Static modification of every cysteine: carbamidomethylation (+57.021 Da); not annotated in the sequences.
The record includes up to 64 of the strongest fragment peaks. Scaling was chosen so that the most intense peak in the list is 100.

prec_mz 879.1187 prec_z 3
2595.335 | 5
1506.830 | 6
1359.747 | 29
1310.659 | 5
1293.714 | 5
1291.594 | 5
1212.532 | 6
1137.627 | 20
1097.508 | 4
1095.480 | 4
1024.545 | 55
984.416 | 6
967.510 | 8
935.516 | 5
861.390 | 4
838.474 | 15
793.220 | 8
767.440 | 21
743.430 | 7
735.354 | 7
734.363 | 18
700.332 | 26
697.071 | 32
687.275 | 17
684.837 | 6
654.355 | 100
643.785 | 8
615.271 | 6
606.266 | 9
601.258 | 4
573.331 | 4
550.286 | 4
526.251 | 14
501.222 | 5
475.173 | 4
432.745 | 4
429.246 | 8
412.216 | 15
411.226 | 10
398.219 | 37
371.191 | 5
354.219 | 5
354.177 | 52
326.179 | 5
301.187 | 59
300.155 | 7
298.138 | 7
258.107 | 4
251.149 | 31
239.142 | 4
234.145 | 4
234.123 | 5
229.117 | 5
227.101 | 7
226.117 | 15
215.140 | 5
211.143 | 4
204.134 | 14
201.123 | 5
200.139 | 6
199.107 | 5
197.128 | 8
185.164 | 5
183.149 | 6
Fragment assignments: 183.149 internal-LP-CO, 199.107 internal-EP-CO, 201.123 internal-LD-CO, 204.134 y2, 211.143 internal-LP, 226.117 internal-PQ, 227.101 internal-EP, 229.117 internal-LD, 258.107 internal-GEA, 298.138 internal-PEA, 300.155 internal-ALD, 301.187 y3, 354.177 internal-PQQ, 371.191 internal-LGEA, 411.226 y8-NH3^2, 412.216 y4-NH3, 429.246 y4, 501.222 b9^2, 526.251 internal-PEALD, 606.266 b11-H2O^2, 615.271 b11^2, 654.355 y6, 687.275 b6-NH3, 700.332 b13^2, 767.440 y7, 838.474 y8, 967.510 y9, 984.416 b9-NH3, 1024.545 y10, 1097.508 b10-NH3, 1137.627 y11, 1212.532 b11-NH3, 1293.714 y13
Best match: QNGM(ox)KEPEALDLGVLGEALPQQPGK (prob. 99%)
Share of listed intensity explained: 66% | Bond coverage: 13 of 24 | Source protein: Epsin-3 (Epn3, Q91W69) | Species: Mus musculus | Precursor neutral mass: 2634.334 Da

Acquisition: Derived from Mus musculus. Protease: trypsin. Acquisition instrument: Q Exactive Plus.